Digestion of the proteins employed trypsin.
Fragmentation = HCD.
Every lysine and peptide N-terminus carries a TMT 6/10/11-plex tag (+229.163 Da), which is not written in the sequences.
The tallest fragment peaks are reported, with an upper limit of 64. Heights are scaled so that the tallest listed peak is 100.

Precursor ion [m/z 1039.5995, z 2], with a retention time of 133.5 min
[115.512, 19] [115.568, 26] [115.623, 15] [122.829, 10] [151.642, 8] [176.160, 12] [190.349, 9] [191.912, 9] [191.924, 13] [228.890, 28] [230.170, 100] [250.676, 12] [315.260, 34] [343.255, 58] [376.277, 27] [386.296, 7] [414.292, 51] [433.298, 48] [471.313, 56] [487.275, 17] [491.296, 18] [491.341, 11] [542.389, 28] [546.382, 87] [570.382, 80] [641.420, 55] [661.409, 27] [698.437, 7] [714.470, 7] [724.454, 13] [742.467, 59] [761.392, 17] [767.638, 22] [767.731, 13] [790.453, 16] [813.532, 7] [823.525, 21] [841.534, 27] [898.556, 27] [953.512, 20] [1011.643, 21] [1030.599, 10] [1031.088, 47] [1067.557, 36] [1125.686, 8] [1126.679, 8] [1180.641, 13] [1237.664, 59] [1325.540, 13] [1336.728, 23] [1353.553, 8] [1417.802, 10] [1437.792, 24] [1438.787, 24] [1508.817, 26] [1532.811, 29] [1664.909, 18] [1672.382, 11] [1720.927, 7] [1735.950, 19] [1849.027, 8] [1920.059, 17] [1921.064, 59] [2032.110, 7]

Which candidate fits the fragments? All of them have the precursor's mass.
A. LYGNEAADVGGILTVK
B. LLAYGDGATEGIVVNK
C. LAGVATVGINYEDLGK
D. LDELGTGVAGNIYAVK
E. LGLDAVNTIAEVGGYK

Chosen: C (LAGVATVGINYEDLGK). b and y ions that find a matching peak: 3 for A, 3 for B, 26 for C, 5 for D and 4 for E.

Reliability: near certain, 99%
Peak labels: 230.170 (intact tag); 315.260 (a1); 343.255 (b1); 376.277 (y1); 386.296 (a2); 414.292 (b2); 433.298 (y2); 471.313 (b3); 542.389 (a4); 546.382 (y3); 570.382 (b4); 641.420 (b5); 661.409 (y4); 714.470 (a6); 724.454 (b6-H2O); 742.467 (b6); 790.453 (y5); 823.525 (b7-H2O); 841.534 (b7); 898.556 (b8); 953.512 (y6); 1011.643 (b9); 1030.599 (prec-H2O^2+); 1031.088 (prec-NH3^2+); 1067.557 (y7); 1125.686 (b10); 1180.641 (y8); 1237.664 (y9); 1336.728 (y10); 1417.802 (b12); 1437.792 (y11); 1438.787 (y11 13C); 1508.817 (y12); 1532.811 (b13); 1664.909 (y14); 1735.950 (y15)